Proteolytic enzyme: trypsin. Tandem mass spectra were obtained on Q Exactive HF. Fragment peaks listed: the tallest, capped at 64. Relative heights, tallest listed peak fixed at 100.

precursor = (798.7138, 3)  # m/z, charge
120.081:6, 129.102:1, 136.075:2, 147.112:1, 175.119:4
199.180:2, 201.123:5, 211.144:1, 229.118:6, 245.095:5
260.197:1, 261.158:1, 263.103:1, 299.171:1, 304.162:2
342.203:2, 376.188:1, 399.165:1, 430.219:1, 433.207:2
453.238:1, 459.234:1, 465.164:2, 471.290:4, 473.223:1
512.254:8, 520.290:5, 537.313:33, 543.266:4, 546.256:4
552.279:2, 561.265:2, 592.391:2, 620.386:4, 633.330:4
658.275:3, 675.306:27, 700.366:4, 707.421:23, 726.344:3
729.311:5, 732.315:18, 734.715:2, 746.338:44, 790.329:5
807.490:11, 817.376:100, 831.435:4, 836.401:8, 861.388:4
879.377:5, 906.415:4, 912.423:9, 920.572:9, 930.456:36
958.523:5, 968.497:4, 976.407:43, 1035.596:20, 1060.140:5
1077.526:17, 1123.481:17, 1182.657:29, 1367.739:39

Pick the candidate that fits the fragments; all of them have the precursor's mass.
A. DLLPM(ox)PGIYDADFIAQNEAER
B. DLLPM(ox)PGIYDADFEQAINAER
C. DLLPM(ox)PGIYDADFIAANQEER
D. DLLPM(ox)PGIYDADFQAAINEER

Best fit: C
Matched b and y ions per candidate: 8 for A, 6 for B, 11 for C and 7 for D.

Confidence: fairly high
Explained peaks:
  120.081 immonium F
  136.075 immonium Y
  175.119 y1
  201.123 a2
  211.144 internal LP
  229.118 b2
  245.095 internal PM(ox)
  261.158 internal FI
  263.103 internal DF
  304.162 y2
  342.203 b3
  376.188 internal DFI
  433.207 y3
  465.164 internal YDAD
  512.254 internal PM(ox)PGI
  546.256 internal PGIYD
  561.265 y4
  658.275 y5-NH3
  675.306 y5
  729.311 y6-NH3
  746.338 y6
  817.376 y7
  930.456 y8
  1077.526 y9